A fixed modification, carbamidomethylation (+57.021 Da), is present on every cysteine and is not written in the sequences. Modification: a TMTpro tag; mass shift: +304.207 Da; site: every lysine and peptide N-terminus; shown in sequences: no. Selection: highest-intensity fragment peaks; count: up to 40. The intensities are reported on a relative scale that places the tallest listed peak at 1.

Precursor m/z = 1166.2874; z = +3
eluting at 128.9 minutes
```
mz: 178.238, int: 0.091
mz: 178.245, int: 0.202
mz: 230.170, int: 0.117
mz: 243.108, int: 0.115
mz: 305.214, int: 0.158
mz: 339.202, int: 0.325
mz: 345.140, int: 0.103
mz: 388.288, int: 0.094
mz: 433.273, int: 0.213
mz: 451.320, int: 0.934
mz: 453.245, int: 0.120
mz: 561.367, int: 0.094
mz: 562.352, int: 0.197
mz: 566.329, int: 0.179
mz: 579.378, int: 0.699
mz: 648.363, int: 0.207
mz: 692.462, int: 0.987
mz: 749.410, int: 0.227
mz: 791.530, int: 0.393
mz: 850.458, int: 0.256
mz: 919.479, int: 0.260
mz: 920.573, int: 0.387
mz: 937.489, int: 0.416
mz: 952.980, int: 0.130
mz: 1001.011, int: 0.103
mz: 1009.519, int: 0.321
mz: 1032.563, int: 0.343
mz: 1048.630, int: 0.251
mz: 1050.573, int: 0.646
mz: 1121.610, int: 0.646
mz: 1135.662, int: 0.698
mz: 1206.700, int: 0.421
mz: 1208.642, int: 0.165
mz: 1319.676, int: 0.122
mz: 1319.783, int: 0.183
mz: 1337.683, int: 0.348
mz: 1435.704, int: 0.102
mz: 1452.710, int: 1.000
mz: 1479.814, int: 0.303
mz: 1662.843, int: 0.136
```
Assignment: QSQTTSIASEDPLQNLCLASQEVLQK
Reliability: near certain
Modifications: only the fixed ones
Theoretical neutral mass: 3495.8376 Da
Explained intensity: 91%
Backbone bonds with an ion: 21 of 25
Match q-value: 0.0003
Organism: Homo sapiens
Order taken from the database: S2-Q3, P12-L13, Q14-L16
Labelled peaks:
int QN	243.108
intact tag	305.214
int PLQ	339.202
int SQE	345.140
b1	433.273
y1	451.320
int PLQN	453.245
y2-H2O	561.367
y2-NH3	562.352
int PLQNL	566.329
y2	579.378
b3	648.363
y3	692.462
b4	749.410
y4	791.530
b5	850.458
b6-H2O	919.479
y5	920.573
b6	937.489
b7-H2O	1032.563
y6	1048.630
b7	1050.573
b8	1121.610
y7	1135.662
y8	1206.700
b9	1208.642
b10-H2O	1319.676
y9	1319.783
b10	1337.683
b11	1452.710
y10	1479.814
b13	1662.843

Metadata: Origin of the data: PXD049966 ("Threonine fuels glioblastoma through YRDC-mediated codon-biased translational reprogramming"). The origin of the sample is Homo sapiens. Conditions of this sample: strain: GSC456; material: glioblastoma stem cells; health: glioblastoma; fraction: 04. Digestion protease: trypsin. The fragmentation method was HCD, and the measurements were made on Orbitrap Fusion Lumos.